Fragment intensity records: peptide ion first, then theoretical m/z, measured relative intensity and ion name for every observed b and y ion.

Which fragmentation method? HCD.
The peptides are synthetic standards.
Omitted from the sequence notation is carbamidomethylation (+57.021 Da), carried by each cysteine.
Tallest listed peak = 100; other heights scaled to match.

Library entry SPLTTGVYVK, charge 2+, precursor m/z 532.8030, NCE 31
<pre>
147.113 (14%) y1
185.092 (41%) b2
246.181 (8%) y2
298.176 (16%) b3
399.224 (8%) b4
409.245 (17%) y3
489.287 (39%) y9(2+)
508.313 (3%) y4
565.334 (19%) y5
656.361 (5%) b7
666.382 (43%) y6
767.430 (100%) y7
819.425 (2%) b8
880.514 (58%) y8
977.567 (3%) y9
</pre>

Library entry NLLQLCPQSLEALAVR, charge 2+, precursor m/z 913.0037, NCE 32
<pre>
175.119 (8%) y1
228.134 (35%) b2
274.187 (2%) y2
341.218 (36%) b3
345.224 (8%) y3
458.309 (4%) y4
469.277 (15%) b4
529.346 (9%) y5
542.311 (5%) y10(2+)
582.361 (9%) b5
622.327 (4%) y11(2+)
658.388 (5%) y6
742.392 (3%) b6
771.472 (4%) y7
858.504 (8%) y8
986.563 (3%) y9
1083.616 (100%) y10
1243.646 (55%) y11
1356.730 (35%) y12
1484.789 (19%) y13
1597.873 (5%) y14
</pre>

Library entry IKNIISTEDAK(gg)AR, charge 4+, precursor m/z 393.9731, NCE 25
<pre>
175.119 (16%) y1
235.160 (2%) b4(2+)
242.186 (14%) b2
244.651 (4%) y3(2+)
246.156 (44%) y2
280.169 (9%) y4(2+)
291.702 (3%) b5(2+)
335.218 (2%) b6(2+)
337.683 (5%) y5(2+)
356.229 (29%) b3
402.204 (16%) y6(2+)
452.728 (23%) y7(2+)
469.313 (93%) b4
488.294 (39%) y3
496.244 (44%) y8(2+)
559.331 (45%) y4
582.397 (7%) b5
609.328 (3%) y10(2+)
674.358 (100%) y5
803.401 (97%) y6
904.448 (4%) y7
991.480 (2%) y8
</pre>

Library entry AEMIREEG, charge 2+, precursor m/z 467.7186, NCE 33
<pre>
201.087 (35%) b2
332.127 (2%) b3
367.679 (1%) y6(2+)
490.226 (21%) y4
601.313 (2%) b5
603.310 (38%) y5
730.355 (2%) b6
734.350 (100%) y6
863.393 (10%) y7
</pre>